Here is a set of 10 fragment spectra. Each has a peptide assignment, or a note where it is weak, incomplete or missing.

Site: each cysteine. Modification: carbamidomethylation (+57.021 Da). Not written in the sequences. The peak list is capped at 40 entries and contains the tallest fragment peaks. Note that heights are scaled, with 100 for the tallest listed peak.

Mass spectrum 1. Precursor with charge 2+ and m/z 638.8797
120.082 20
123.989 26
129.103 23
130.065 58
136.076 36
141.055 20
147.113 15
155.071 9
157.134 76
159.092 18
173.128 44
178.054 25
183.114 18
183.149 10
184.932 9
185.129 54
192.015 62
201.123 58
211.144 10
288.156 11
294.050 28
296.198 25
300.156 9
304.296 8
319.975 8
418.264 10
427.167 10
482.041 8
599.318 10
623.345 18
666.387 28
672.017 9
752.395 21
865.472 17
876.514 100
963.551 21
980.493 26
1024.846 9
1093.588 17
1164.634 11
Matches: {"LSLSPLTFGTLK": 0.99}
Calculated mass: 1275.7438 Da; Mass error: +0.8 ppm; Measured neutral mass: 1275.745 Da; Order not fixed by the main ion series: L1-S2, P5-L6, T7-F8, G9-L11
Identified fragments: 120.082 [imm F] | 129.103 [y1-H2O] | 147.113 [y1] | 173.128 [a2] | 183.114 [b2-H2O] | 201.123 [b2] | 288.156 [internal SLS] | 296.198 [b3-H2O] | 418.264 [y4] | 666.387 [y6] | 876.514 [y8] | 963.551 [y9]

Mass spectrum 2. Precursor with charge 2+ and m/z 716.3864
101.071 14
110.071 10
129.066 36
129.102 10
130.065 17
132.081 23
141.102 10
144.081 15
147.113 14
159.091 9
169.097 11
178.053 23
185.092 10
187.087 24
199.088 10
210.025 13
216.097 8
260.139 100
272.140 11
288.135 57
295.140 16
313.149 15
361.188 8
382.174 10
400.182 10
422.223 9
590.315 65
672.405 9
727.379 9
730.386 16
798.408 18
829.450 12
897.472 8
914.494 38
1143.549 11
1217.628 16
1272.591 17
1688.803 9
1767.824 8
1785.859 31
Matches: {"LTPAGYVGNAAAQAK": 0.90}
Calculated mass: 1430.7518 Da; Mass error: +4.5 ppm; Measured neutral mass: 1430.758 Da; Order not fixed by the main ion series: L1-T2, P3-Y6, G8-A14
Identified fragments: 101.071 [imm Q] | 129.102 [y1-H2O] | 147.113 [y1] | 730.386 [y8] | 829.450 [y9] | 1217.628 [y13]

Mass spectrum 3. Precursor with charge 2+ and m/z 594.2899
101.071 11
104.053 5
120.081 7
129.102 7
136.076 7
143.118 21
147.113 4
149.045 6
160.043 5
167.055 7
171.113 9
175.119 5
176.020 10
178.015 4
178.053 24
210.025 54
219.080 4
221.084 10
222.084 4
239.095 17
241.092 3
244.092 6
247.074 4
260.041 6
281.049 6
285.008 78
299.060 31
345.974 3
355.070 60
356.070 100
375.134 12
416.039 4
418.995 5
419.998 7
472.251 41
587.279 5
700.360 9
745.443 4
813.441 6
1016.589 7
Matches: {"MDQILDPAER": 0.90}
Calculated mass: 1186.5652 Da; Mass error: +0.0 ppm; Measured neutral mass: 1186.565 Da; Order not fixed by the main ion series: M1-D2, P7-E9
Identified fragments: 101.071 [imm Q] | 104.053 [imm M] | 175.119 [y1] | 219.080 [a2] | 247.074 [b2] | 375.134 [b3] | 472.251 [y4] | 587.279 [y5] | 700.360 [y6] | 813.441 [y7]

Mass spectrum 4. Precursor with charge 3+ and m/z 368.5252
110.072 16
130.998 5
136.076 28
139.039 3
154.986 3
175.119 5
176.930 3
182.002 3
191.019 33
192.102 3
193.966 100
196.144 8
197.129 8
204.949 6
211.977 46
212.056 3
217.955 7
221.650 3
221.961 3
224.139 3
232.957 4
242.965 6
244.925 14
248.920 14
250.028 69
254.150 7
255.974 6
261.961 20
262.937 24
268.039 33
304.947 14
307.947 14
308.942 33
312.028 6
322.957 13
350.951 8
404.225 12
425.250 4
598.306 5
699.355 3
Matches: {"QLYTGHTQR": 0.90}
Calculated mass: 1102.5520 Da; Mass error: +1.6 ppm; Measured neutral mass: 1102.554 Da; Order not fixed by the main ion series: Q1-Y3, G5-H6, T7-Q8
Identified fragments: 110.072 [imm H] | 136.076 [imm Y] | 175.119 [y1] | 224.139 [b2-H2O] | 404.225 [y3] | 598.306 [y5] | 699.355 [y6]

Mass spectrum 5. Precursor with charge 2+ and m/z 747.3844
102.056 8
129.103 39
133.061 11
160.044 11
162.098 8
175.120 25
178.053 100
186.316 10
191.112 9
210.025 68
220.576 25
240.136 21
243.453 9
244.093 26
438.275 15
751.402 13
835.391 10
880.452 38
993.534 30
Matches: {"DQEKLEYQLATR": 0.90}
Calculated mass: 1492.7522 Da; Mass error: +1.4 ppm; Measured neutral mass: 1492.754 Da; Order not fixed by the main ion series: D1-Q2, E3-K4, Y7-T11
Identified fragments: 102.056 [imm E] | 175.120 [y1] | 244.093 [b2] | 751.402 [y6] | 880.452 [y7] | 993.534 [y8]

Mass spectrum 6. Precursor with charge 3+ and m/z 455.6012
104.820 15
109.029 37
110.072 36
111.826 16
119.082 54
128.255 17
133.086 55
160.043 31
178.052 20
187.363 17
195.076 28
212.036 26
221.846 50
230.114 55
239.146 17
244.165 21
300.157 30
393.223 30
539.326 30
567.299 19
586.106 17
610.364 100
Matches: {"TQLGELIAALHAK": 0.90}
Calculated mass: 1363.7823 Da; Mass error: -0.4 ppm; Measured neutral mass: 1363.782 Da; Order not fixed by the main ion series: T1-Q2, L3-I7, A9-K13
Identified fragments: 110.072 [imm H] | 230.114 [b2] | 300.157 [internal LGE] | 393.223 [internal AALH] | 539.326 [y5] | 610.364 [y6]

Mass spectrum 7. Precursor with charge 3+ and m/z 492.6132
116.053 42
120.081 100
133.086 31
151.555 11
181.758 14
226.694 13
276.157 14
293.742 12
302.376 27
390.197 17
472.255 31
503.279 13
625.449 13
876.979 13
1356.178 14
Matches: {"VPFQVAAFLLNEK": 0.90}
Calculated mass: 1474.8184 Da; Mass error: -0.4 ppm; Measured neutral mass: 1474.818 Da; Order not fixed by the main ion series: V1-Q4, V5-L9, E12-K13
Identified fragments: 120.081 [imm F] | 276.157 [y2] | 390.197 [y3] | 472.255 [b4] | 503.279 [y4]

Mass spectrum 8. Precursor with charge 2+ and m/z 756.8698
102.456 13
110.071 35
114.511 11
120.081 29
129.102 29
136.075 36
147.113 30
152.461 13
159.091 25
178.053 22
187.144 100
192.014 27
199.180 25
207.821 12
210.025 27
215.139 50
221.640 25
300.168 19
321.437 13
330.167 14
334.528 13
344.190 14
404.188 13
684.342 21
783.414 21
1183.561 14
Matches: {"TLDADDVVFSFQR": 0.90}
Calculated mass: 1511.7256 Da; Mass error: -0.4 ppm; Measured neutral mass: 1511.725 Da; Order not fixed by the main ion series: T1-L2, A4-V7, F9-R13
Identified fragments: 120.081 [imm F] | 187.144 [a2] | 215.139 [b2] | 330.167 [b3] | 684.342 [y5] | 783.414 [y6] | 1183.561 [y10]

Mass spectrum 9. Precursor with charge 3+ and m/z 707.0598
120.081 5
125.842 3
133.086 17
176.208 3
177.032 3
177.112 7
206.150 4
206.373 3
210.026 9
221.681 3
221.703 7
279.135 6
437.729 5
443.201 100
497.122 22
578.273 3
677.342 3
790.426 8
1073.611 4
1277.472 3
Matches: {"SSTFAAIAPSLGLILVDSASAK": 0.60}
Measured neutral mass: 2118.158 Da
Identified fragments: 120.081 [imm F] | 578.273 [y6] | 677.342 [y7] | 790.426 [y8] | 1073.611 [y11]

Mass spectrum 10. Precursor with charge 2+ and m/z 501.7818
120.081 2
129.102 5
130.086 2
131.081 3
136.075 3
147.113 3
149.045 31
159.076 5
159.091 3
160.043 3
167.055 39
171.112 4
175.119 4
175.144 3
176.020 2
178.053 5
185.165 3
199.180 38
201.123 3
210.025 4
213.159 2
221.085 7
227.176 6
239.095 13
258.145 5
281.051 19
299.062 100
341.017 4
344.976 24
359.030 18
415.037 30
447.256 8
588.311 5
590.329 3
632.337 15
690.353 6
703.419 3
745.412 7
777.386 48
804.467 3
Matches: {"SAVIELGASR": 0.90}
Calculated mass: 1001.5506 Da; Mass error: -1.5 ppm; Measured neutral mass: 1001.549 Da; Order not fixed by the main ion series: S1-A2, E5-S9
Identified fragments: 131.081 [a2] | 159.076 [b2] | 175.119 [y1] | 258.145 [b3] | 632.337 [y6] | 745.412 [y7]

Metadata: The digest was prepared with trypsin. These spectra were measured on Orbitrap Fusion. Fragment m/z values are singly charged equivalents where a charge could be assigned, and as recorded otherwise.